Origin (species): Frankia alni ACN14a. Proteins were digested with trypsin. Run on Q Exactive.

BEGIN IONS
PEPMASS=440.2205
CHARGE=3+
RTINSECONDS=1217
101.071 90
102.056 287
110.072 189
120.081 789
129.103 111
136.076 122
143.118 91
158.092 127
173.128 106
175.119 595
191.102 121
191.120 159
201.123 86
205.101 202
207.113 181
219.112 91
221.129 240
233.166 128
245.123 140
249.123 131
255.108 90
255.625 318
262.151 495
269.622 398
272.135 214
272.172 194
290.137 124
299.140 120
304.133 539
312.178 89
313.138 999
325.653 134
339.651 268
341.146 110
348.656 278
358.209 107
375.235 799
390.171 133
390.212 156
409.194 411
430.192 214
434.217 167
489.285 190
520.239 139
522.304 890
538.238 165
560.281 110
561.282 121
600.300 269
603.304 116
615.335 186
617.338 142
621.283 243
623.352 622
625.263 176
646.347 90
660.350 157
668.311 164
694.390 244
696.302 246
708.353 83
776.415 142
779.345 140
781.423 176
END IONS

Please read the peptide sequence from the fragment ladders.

The precursor m/z of 440.2205 at charge 3+ translates to a neutral mass of 1317.640 Da.

Take water plus a proton (19.018) as the start and read the y series from the C-terminus:
y1 175.119: +156.101 = R
y2 262.151: +87.032 = S
y3 375.235: +113.084 = L/I
y4 522.304: +147.069 = F
y5 623.352: +101.048 = T
y6 694.390: +71.038 = A
y7 781.423: +87.033 = S
End of the y ladder to MH+: 537.22 = residues not identified by this step

b ions: N-terminus first, starting mass one proton (1.007):
b2 272.135: +271.128 = a gap (could be D + R, in either order)
b3 409.194: +137.059 = H
b4 538.238: +129.044 = E
b6 696.302: +158.064 = a gap (could be A + S, or G + T, in either order)

Combined: <271.128>HESATFLSR. These steps give only the mass of each gap. Mass does not tell L from I, so L stands for either.

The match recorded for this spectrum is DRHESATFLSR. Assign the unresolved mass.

271.128 = DR (calculated 271.128)
Total: 1317.643 Da calculated, 1317.640 Da from the precursor.

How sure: very high
Fragment ions:
313.138: b5++
522.304: y4
375.235: y3
120.081: imm. F
623.352: y5
175.119: y1
304.133: b5-H2O++
262.151: y2
409.194: b3
269.622: b4++
102.056: imm. E
348.656: b6++
339.651: b6-H2O++
696.302: b6
694.390: y6
221.129: int. TF-CO
272.135: b2
205.101: b3++
110.072: imm. H
781.423: y7
434.217: precursor-H2O+++
538.238: b4
668.311: a6
245.123: y2-NH3
779.345: b7-H2O
390.171: b7-H2O++
249.123: int. TF
158.092: y1-NH3
358.209: y3-NH3
173.128: int. LS-CO
255.108: b2-NH3
312.178: y5++
201.123: int. LS